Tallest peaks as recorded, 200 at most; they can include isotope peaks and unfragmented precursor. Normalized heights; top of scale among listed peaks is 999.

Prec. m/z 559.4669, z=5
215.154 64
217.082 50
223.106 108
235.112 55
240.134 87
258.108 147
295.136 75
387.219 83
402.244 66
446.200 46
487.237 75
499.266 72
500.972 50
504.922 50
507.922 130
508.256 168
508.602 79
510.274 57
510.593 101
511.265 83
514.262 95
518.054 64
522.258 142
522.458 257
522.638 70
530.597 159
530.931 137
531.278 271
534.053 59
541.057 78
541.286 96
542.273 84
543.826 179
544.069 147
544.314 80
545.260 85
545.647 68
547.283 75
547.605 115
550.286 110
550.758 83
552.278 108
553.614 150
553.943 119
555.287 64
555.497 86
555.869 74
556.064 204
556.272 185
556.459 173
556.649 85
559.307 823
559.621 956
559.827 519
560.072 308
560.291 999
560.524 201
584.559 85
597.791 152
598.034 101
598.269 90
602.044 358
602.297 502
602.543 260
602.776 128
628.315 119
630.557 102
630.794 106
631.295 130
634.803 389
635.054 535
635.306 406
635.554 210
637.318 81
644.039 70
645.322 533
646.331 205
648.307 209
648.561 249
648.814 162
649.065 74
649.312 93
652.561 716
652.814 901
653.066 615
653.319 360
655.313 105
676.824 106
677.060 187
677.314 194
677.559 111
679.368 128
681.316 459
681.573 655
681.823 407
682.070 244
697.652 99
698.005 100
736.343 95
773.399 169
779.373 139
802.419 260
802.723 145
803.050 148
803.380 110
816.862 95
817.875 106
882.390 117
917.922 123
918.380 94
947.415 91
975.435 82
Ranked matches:
#1 ADAMAKDRSEEERTTEAEKNERVQ [very likely, 90%]
Modified residues: none
Monoisotopic mass: 2792.2995 Da
Explained intensity: 20%
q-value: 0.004
Source protein: Moesin (MSN, P26038)
Neutral mass: 2792.298 Da
Stretches of unproven order: D2-A3, M4-E11, E12-R13, T15-A17, R22-Q24
Assignments: y11++ 652.81, y5 645.32, y10++ 602.30, y11++ isotope 653.32, y4 531.28, y5 isotope 646.33, prec-NH3^5 556.06, y13+++ 530.60, b3 258.11, y13+++ isotope 530.93, b17+++ 631.30, b11++ 602.78, y5-NH3 628.32, b13-H2O++ 736.34, y4-NH3 514.26, y23^5 545.26, y6++ 387.22, prec-H2O^5 555.87, y3 402.24

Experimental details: In terms of species, the sample is from Homo sapiens. Healthy donors gave serum before a meal and 3, 5, 7 and 9 h after a meal to follow how microbiota-derived (non-human) peptides in the bloodstream change over time after food intake. Serum peptidomes were searched against a combined human and human-microbiota protein database. Sample details: material: blood serum; clinical group: healthy; extract: endogenous peptides (below 10 kDa ultrafiltrate, C18 desalted). There was no protease digestion in this experiment. The experiment used Q Exactive HF as its mass spectrometer.